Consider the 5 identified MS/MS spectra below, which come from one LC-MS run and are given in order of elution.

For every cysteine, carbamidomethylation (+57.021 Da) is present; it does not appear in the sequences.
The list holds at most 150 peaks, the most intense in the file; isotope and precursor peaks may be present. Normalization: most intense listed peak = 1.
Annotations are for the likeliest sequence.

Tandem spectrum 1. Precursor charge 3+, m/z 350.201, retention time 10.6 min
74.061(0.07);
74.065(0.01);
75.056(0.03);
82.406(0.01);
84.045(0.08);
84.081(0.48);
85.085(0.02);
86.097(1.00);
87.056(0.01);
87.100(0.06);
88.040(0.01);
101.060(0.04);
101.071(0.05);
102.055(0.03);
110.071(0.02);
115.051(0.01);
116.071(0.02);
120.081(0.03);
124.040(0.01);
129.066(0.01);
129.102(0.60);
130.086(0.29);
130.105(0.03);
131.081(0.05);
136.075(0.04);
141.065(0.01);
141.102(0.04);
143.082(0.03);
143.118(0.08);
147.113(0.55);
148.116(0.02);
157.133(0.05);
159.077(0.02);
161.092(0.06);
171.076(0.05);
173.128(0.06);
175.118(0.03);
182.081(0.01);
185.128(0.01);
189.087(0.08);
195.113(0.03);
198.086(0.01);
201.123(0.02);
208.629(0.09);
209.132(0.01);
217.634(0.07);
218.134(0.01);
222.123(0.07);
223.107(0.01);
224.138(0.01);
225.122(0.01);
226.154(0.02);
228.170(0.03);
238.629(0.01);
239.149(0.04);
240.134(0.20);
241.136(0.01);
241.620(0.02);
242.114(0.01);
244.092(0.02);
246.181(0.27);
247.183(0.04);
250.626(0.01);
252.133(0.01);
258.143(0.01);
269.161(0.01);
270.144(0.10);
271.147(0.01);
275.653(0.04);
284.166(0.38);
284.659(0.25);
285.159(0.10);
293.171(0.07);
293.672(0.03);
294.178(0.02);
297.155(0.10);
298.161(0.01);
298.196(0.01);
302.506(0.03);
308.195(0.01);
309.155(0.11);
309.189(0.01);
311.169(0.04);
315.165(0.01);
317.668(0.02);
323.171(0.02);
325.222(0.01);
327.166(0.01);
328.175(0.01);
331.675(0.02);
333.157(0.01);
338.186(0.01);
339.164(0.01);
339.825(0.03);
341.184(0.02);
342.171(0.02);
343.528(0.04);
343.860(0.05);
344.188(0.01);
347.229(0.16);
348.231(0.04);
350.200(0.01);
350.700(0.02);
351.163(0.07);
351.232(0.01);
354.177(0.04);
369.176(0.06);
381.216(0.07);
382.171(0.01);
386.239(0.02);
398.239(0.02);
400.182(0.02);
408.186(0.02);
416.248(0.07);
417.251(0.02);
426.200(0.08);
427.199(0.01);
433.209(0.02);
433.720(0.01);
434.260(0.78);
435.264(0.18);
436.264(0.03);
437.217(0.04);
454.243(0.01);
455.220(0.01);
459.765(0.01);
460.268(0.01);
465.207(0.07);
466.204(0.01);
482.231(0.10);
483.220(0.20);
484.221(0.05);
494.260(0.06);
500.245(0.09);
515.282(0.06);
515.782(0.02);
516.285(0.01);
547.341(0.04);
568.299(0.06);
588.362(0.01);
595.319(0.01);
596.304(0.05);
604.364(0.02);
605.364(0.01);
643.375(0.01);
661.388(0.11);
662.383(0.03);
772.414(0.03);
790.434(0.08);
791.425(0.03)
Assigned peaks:
- y1 +K, 147.113
- y1++, 74.061
- y2 +V, 246.181
- y3 +T, 347.229
- y4 +S, 434.260
- y4++, 217.634
- y5 +I, 547.341
- y6 +G, 604.364
- y7 +G, 661.388
- y8 +E, 790.434
- y9++ +K, 459.765
- b5, 500.245
- b5++, 250.626
- y1-H2O, 129.102
- y1-NH3, 130.086
- y2-H2O, 228.170
- y4-H2O, 416.248
- y4-H2O++, 208.629
- y7-H2O, 643.375
- y8-H2O, 772.414
- b2-H2O, 239.149
- b2-NH3, 240.134
- b2-H2O++, 120.081
- b3-NH3, 369.176
- b4-NH3, 426.200
- b5-H2O, 482.231
- b5-NH3, 483.220
- b5-H2O++, 241.620
- b5-NH3++, 242.114
- b6-H2O, 595.319
- b6-NH3, 596.304
- b7-NH3++, 342.171
- a1, 101.071
- precursor-H2O+++, 343.528
- precursor-NH3+++, 343.860
- int(GG-CO), 87.056
- int(GG), 115.051
- int(ST-CO), 161.092
- int(ST-H2O), 171.076
- int(IS-CO), 173.128
- int(ST), 189.087
- int(IS), 201.123
- int(EGG), 244.092
- int(KE), 258.143
- int(KEG-H2O), 297.155
- int(KEG), 315.165
- immonium E-H2O, 84.045
- immonium K-NH3, 84.081
- immonium L/I, 86.097
- immonium E, 102.055
- immonium K-NH3 13C, 85.085
- immonium L/I 13C, 87.100
- y1-H2O 13C, 130.105
- y1 13C, 148.116
- y4-H2O++ 13C, 209.132
- y4++ 13C, 218.134
- b2-NH3 13C, 241.136
- y2 13C, 247.183
- int(KEG-H2O) 13C, 298.161
- y3 13C, 348.231
- y4-H2O 13C, 417.251
- y4 13C, 435.264
- y4 13C2, 436.264
- y9++ 13C, 460.268
- b5-NH3 13C, 484.221
- y6 13C, 605.364
Ranking: {"QKEGGISTVK with an M+2 precursor": "very strong"}
Bond coverage: 9 of 9; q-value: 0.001; Source protein: SHSP domain-containing protein (100118132, A0A7M7G6A0)

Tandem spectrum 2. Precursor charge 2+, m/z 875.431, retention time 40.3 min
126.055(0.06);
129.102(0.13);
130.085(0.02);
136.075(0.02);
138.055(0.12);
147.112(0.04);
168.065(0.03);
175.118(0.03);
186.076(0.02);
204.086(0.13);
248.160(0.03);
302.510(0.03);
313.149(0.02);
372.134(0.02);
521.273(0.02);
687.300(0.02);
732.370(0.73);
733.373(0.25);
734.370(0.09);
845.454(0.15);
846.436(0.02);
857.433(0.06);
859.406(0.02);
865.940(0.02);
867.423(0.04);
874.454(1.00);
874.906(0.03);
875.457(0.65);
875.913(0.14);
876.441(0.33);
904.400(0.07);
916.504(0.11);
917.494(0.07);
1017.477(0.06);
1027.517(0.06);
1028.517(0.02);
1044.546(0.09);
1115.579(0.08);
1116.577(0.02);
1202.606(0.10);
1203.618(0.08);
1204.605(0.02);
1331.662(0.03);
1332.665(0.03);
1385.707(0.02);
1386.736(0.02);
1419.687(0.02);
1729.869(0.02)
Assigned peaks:
- y1 +K, 147.112
- y2 +T, 248.160
- y4 +CI, 521.273
- y6 +PN, 732.370
- y7 +I, 845.454
- y9 +QA, 1044.546
- y10 +A, 1115.579
- y11 +S, 1202.606
- y12 +E, 1331.662
- b10, 904.400
- b11 +I, 1017.477
- y1-NH3, 130.085
- y9-NH3, 1027.517
- b4-H2O, 313.149
- b8-H2O, 687.300
- a2, 129.102
- int(PNC), 372.134
- y6 13C, 733.373
- y6 13C2, 734.370
- y9-NH3 13C, 1028.517
- y10 13C, 1116.577
- y11 13C, 1203.618
- y12 13C, 1332.665
Ranking: {"VGSSSESAQAIPNCITK with an M+1 precursor": "very strong"}
Bond coverage: 9 of 16; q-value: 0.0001; Source protein: Actin-related protein 6 (A0A7M7G8B5)

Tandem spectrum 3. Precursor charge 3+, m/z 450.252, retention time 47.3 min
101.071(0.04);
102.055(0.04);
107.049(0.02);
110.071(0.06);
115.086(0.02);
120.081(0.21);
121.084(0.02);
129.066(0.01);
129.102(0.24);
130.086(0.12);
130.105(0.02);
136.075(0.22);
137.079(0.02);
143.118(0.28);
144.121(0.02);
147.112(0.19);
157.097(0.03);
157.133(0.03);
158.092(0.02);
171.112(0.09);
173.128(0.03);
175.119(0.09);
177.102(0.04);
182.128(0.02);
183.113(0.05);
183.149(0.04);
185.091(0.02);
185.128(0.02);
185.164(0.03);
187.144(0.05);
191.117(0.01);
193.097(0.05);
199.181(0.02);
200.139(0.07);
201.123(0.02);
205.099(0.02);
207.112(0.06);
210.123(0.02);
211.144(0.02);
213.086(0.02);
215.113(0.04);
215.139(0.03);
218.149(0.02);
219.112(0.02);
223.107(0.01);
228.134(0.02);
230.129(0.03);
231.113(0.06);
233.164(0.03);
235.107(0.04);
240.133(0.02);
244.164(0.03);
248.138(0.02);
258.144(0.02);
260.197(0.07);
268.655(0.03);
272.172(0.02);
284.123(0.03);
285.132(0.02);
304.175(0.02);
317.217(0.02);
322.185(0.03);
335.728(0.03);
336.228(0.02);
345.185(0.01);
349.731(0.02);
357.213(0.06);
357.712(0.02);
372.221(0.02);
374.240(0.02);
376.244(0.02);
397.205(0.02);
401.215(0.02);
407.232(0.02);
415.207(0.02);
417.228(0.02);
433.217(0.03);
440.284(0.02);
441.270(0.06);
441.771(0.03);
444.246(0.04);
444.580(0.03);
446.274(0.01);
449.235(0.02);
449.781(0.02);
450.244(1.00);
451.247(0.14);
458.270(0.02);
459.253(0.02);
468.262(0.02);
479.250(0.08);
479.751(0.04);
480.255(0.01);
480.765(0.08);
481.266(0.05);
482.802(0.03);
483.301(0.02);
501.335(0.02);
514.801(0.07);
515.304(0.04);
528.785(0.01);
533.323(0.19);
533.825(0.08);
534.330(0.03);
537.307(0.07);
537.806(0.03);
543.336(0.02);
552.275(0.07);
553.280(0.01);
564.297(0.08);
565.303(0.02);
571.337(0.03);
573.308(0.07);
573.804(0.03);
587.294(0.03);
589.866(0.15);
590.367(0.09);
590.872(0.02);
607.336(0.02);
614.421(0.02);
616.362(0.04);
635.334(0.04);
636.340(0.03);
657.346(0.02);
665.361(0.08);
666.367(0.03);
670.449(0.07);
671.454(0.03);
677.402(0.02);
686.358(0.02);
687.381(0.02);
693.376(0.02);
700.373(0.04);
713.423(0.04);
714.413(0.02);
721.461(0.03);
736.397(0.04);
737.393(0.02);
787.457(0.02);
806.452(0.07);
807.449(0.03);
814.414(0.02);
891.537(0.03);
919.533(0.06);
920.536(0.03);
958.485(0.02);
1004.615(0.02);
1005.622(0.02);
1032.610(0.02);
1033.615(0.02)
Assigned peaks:
- y1 +K, 147.112
- y2 +A, 218.149
- y3 +V, 317.217
- y5 +AI, 501.335
- y6 +D, 616.362
- y7 +P, 713.423
- y7++, 357.213
- b3 +M[Oxidation]RI, 417.228
- b4 +F, 564.297
- b5 +A, 635.334
- y1-H2O, 129.102
- y1-NH3, 130.086
- y2-H2O, 200.139
- y2-NH3, 201.123
- b5-CH4SO, 571.337
- b7-H2O++, 415.207
- a5, 607.336
- precursor-NH3+++, 444.246
- immonium F, 120.081
- immonium F 13C, 121.084
- y1-H2O 13C, 130.105
- y7++ 13C, 357.712
- precursor-NH3+++ 13C, 444.580
- b4 13C, 565.303
- b5 13C, 636.340
Ranking: {"M[Oxidation]RIFAPDAIVAK with an M+1 precursor": "very strong"}
Bond coverage: 8 of 11; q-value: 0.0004

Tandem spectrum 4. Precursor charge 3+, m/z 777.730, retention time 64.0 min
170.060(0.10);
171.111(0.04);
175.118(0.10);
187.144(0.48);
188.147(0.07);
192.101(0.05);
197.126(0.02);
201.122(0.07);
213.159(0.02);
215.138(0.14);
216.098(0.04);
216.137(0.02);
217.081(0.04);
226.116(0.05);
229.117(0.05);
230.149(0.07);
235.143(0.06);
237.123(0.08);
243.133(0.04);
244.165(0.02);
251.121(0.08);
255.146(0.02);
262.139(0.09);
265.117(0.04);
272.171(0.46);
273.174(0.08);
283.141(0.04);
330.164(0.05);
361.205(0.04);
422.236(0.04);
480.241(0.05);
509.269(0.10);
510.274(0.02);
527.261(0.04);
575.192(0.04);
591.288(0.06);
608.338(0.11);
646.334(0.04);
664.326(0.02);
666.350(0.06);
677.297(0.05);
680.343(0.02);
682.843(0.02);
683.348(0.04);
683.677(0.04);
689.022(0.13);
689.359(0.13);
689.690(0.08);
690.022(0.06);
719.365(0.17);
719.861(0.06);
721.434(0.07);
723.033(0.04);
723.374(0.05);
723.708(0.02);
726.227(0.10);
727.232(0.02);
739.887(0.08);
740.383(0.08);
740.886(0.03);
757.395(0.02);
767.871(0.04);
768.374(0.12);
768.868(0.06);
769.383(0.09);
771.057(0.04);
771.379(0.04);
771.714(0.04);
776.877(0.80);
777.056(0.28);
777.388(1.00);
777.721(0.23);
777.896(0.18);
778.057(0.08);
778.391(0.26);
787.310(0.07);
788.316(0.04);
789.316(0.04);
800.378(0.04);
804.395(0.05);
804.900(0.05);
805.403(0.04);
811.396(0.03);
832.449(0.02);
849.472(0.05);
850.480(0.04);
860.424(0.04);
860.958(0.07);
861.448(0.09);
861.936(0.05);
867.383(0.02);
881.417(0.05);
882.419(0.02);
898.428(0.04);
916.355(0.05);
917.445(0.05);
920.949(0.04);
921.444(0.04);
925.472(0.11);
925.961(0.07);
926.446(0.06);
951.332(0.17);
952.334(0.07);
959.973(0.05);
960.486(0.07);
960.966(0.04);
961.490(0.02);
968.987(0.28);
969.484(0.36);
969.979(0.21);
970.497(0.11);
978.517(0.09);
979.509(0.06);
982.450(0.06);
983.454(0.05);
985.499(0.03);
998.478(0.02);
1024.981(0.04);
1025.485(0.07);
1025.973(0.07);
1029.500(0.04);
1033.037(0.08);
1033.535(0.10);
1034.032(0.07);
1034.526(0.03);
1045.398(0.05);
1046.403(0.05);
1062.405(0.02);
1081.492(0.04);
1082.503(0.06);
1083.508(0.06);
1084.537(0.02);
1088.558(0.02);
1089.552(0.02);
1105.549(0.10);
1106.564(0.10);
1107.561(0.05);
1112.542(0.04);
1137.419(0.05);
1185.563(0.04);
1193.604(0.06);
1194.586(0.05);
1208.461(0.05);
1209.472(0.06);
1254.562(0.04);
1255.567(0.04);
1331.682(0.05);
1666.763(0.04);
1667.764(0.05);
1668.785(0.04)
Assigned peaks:
- y2 +DK, 262.139
- y3 +V, 361.205
- y6 +GVE, 646.334
- y12, 1331.682
- y12++, 666.350
- y13++ +F, 739.887
- y14++ +E, 804.395
- y15++ +L, 860.958
- y16++ +E, 925.472
- y17++ +S, 968.987
- y18++ +K, 1033.037
- y18+++, 689.022
- b2 +YT, 265.117
- b4 +KS, 480.241
- b8, 998.478
- y17-H2O++, 959.973
- y17-NH3++, 960.486
- b5-H2O, 591.288
- b15-H2O++, 861.936
- b19-NH3++, 1083.508
- a2, 237.123
- precursor-H2O+++, 771.057
- precursor-NH3+++, 771.379
- precursor+++, 777.056
- int(SEL), 330.164
- y18+++ 13C, 689.359
- y18+++ 13C2, 689.690
- y18+++ 13C3, 690.022
- y13++ 13C, 740.383
- y13++ 13C2, 740.886
- precursor-NH3+++ 13C, 771.714
- precursor+++ 13C, 777.388
- precursor+++ 13C2, 777.721
- precursor+++ 13C3, 778.057
- y14++ 13C, 804.900
- y14++ 13C2, 805.403
- y17++ 13C, 969.484
- y17++ 13C2, 969.979
- y18++ 13C, 1033.535
- y18++ 13C2, 1034.032
- y18++ 13C3, 1034.526
Ranking: {"YTKSELEFPGVRFEGVEVDK with an M+2 precursor": "very strong"}
Bond coverage: 10 of 19; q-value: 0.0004

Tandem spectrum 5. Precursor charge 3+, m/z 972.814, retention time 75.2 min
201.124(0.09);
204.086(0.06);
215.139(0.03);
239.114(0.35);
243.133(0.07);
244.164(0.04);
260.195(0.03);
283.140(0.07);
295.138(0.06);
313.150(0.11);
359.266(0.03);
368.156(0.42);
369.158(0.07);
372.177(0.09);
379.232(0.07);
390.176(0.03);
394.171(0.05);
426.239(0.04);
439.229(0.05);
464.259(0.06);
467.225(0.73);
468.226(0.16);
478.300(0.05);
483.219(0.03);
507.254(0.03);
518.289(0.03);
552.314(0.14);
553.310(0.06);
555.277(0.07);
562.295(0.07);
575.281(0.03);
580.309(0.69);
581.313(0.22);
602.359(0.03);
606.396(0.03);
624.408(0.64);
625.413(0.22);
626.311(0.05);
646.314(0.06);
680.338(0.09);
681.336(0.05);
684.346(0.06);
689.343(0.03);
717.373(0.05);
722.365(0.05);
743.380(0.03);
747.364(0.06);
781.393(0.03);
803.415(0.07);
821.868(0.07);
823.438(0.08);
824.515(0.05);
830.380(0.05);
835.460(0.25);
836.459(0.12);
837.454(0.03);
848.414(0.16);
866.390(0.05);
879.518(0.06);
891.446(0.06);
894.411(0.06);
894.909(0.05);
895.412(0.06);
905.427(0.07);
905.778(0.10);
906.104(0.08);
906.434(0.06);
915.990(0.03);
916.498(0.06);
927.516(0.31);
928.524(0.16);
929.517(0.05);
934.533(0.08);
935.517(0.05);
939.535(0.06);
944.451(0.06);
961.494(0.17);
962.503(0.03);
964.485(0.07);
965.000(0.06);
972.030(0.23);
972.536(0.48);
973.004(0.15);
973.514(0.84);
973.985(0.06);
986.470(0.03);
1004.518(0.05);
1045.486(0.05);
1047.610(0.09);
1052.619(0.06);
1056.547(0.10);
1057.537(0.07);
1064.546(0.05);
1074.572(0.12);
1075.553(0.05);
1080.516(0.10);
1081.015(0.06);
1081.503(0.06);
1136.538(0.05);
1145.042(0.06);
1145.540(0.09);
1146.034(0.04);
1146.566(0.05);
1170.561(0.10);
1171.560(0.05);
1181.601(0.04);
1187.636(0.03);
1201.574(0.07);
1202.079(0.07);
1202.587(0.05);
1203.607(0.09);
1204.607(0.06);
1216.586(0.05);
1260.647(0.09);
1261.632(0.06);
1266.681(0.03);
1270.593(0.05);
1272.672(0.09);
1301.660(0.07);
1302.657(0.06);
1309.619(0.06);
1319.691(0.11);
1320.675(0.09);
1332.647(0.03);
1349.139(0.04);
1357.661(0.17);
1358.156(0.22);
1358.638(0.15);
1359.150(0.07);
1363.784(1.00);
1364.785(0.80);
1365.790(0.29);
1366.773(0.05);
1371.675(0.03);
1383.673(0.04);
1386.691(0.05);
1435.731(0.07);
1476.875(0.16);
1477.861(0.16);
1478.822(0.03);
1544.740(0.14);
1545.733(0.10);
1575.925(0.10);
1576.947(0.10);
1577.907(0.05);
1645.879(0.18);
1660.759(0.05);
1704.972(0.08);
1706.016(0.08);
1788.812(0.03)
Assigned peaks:
- y2 +LK, 260.195
- y3 +V, 359.266
- y5 +QD, 602.359
- y6 +D, 717.373
- y8 +PL, 927.516
- y8++, 464.259
- y9 +E, 1056.547
- y10 +F, 1203.607
- y11 +E, 1332.647
- y13 +PD, 1544.740
- y14++ +D, 830.380
- y19++, 1080.516
- y20++ +E, 1145.042
- y21++ +L, 1201.574
- y24++ +PSQ, 1357.661
- b2 +TV, 201.124
- y14-NH3++, 821.868
- y20-NH3++, 1136.538
- y24-NH3++, 1349.139
- y8 13C, 928.524
- y19++ 13C, 1081.015
- y20++ 13C, 1145.540
- y20++ 13C2, 1146.034
- y21++ 13C, 1202.079
- y21++ 13C2, 1202.587
- y10 13C, 1204.607
- y24++ 13C, 1358.156
- y13 13C, 1545.733
Ranking: {"TVPSQLEATAEKDPDEFEPLDQDVLK with an M+2 precursor": "strong"}
Bond coverage: 14 of 25; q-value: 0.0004; Source protein: DNA replication licensing factor MCM2 (A0A7M7LQN2)

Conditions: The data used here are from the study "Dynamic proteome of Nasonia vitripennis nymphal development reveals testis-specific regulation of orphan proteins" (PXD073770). The origin of the sample is Nasonia vitripennis. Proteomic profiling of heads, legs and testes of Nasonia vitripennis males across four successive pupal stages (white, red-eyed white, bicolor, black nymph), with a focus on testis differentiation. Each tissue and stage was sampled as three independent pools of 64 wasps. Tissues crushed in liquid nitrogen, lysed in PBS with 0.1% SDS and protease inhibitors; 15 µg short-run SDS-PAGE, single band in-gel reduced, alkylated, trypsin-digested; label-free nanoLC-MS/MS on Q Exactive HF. The protease here was trypsin. Data acquired on Q Exactive HF.